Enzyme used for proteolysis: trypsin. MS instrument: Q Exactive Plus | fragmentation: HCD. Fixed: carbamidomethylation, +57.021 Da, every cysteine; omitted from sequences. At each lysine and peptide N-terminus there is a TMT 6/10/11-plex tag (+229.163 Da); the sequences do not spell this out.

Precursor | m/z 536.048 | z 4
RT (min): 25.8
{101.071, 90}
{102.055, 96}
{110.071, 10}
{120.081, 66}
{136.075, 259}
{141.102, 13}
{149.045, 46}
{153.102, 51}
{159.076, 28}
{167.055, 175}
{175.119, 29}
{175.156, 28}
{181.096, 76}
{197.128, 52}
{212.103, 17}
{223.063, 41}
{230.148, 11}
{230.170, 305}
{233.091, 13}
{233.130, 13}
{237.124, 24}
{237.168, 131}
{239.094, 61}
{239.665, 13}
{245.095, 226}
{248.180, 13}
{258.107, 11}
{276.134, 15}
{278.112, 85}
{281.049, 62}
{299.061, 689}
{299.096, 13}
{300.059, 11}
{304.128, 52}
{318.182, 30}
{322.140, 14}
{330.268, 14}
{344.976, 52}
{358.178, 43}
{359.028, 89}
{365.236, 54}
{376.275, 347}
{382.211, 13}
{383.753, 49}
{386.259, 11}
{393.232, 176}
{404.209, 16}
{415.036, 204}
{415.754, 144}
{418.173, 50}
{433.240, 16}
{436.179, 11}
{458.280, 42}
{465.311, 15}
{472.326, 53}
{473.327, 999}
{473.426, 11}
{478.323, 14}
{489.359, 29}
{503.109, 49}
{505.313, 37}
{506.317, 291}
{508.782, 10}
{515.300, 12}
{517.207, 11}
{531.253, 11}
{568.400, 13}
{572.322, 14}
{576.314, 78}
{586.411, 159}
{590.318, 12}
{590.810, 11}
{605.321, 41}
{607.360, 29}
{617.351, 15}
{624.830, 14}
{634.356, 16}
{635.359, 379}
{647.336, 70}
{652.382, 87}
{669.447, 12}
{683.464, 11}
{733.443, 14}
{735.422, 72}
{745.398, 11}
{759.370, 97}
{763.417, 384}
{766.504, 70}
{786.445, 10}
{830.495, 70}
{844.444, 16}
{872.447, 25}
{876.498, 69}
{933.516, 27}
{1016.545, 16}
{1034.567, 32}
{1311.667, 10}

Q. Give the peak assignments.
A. 376.275 y1 +K, 473.327 y2 +P, 237.168 y2++, 586.411 y3 +L, 733.443 y4 +M[Oxidation], 830.495 y5 +P, 415.754 y5++, 393.232 b1 +Y, 506.317 b2 +L, 635.359 b3 +E, 763.417 b4 +Q, 876.498 b5 +I, 933.516 b6 +G, 1034.567 b7 +T, 1311.667 b9 +YN, 568.400 y3-H2O, 669.447 y4-CH4SO, 766.504 y5-CH4SO, 383.753 y5-CH4SO++, 624.830 y9-NH3++, 617.351 b3-H2O, 745.398 b4-H2O, 365.236 a1, 478.323 a2, 607.360 a3, 735.422 a4, 159.076 internal-GT, 212.103 internal-NP, 245.095 internal-PM[Oxidation], 258.107 internal-EQ, 278.112 internal-YN, 304.128 internal-GTY-H2O, 322.140 internal-GTY, 358.178 internal-PM[Oxidation]L, 436.179 internal-GTYN, 101.071 imm Q, 102.055 imm E, 136.075 imm Y, 230.170 cleaved tag

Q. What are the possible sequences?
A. YLEQIGTYNPM[Oxidation]LPK
Estimated confidence: almost certain, 99%

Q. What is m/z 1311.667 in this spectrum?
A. The ion observed at m/z 1311.667 is b9. It represents the first 9 residues (YLEQIGTYN), charge 1+.

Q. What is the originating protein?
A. Small ribosomal subunit protein bS16 (rpsP, A0A222EUW5), residues 33 to 46.

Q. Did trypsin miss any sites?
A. Zero.

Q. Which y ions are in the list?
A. y1, y2, y3, y4 and y5.